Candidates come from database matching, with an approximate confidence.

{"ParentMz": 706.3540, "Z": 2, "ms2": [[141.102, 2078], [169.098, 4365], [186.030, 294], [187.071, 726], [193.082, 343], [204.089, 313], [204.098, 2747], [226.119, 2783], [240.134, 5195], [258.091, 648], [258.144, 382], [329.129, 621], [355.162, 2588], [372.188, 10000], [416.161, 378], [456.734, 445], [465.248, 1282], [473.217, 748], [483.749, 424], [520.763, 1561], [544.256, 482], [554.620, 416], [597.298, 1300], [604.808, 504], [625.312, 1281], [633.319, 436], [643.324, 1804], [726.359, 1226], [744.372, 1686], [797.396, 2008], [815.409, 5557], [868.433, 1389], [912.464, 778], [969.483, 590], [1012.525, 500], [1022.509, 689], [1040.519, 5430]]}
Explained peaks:
y2+ +AN	204.10
y4+ +PA	372.19
y6+ +PQ	597.30
b2+ +AP	169.10
b3+ +C[Carbamidomethyl]	329.13
b4+ +S	416.16
b5+ +K	544.26
b6+ +V	643.32
b7+ +T	744.37
b8+ +A	815.41
b9+ +P	912.46
b9++	456.73
b10+ +Q	1040.52
b10++	520.76
b12++ +PA	604.81
y2-NH3+	187.07
y4-NH3+	355.16
b6-H2O+	625.31
b7-H2O+	726.36
b8-H2O+	797.40
b10-H2O+	1022.51
a2+	141.10
a10+	1012.53
internal PQ	226.12
internal PAA	240.13
internal PC[Carbamidomethyl]	258.09
internal PQPAA	465.25
internal PC[Carbamidomethyl]SK	473.22
Ranked matches: {"APC[Carbamidomethyl]SKVTAPQPAAN": "near certain, 99%"}
Mods: carbamidomethylation on C3
Elemental formula: C59H98N18O20S
Explained intensity: 93%
Protein's organism: Mus musculus
Measured neutral mass: 1410.693 Da

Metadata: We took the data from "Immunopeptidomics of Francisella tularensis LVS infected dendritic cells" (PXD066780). Proteolytic digestion was not part of the sample preparation. Spectra from Q Exactive.